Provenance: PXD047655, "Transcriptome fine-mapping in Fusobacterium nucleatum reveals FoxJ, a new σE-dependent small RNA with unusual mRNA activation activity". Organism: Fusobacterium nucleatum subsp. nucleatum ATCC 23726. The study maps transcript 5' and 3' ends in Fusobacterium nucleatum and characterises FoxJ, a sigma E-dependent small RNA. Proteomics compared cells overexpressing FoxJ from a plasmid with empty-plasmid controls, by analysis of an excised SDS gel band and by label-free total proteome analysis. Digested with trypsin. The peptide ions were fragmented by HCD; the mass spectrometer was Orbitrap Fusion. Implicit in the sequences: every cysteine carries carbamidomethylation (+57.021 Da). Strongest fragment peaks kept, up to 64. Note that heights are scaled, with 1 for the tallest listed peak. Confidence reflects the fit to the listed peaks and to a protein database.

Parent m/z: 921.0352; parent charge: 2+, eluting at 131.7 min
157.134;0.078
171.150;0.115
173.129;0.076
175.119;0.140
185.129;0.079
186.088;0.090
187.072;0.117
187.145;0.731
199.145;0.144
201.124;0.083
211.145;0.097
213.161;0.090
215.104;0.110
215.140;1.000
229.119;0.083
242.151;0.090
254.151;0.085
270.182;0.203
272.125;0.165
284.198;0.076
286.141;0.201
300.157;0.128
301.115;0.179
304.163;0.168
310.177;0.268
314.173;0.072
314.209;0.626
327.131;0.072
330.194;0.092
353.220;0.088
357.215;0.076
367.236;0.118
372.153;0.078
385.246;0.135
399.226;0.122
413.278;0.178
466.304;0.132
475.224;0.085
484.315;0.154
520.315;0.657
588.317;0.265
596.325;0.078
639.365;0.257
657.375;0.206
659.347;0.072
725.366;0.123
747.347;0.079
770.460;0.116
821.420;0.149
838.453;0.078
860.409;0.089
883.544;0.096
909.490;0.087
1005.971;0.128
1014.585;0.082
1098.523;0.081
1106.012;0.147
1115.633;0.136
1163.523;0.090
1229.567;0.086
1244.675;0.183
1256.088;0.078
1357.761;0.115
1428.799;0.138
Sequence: TIVVAIETMILHPIYK [0.99]
Theoretical neutral mass: 1840.0532 Da
Precursor error: +1.4 ppm
Matched intensity: 57%
Backbone bonds with an ion: 12 of 15
Organism: Fusobacterium nucleatum
Order taken from the database: T1-I2, P13-I14, Y15-K16
Assignments: 215.140 b(2)+ | 187.145 a(2)+ | 520.315 y(4)+ | 314.209 b(3)+ | 310.177 y(2)+ | 657.375 y(5)+ | 270.182 int. VVA | 1244.675 y(10)+ | 413.278 b(4)+ | 484.315 b(5)+ | 199.145 int. VV | 1428.799 y(12)+ | 1115.633 y(9)+ | 466.304 b(5)-H2O+ | 770.460 y(6)+ | 171.150 int. VV-CO | 1357.761 y(11)+ | 211.145 int. PI | 883.544 y(7)+ | 213.161 int. IV | 475.224 int. IETM | 1014.585 y(8)+ | 185.129 int. AI | 157.134 int. AI-CO | 284.198 int. VAI | 314.173 int. AIE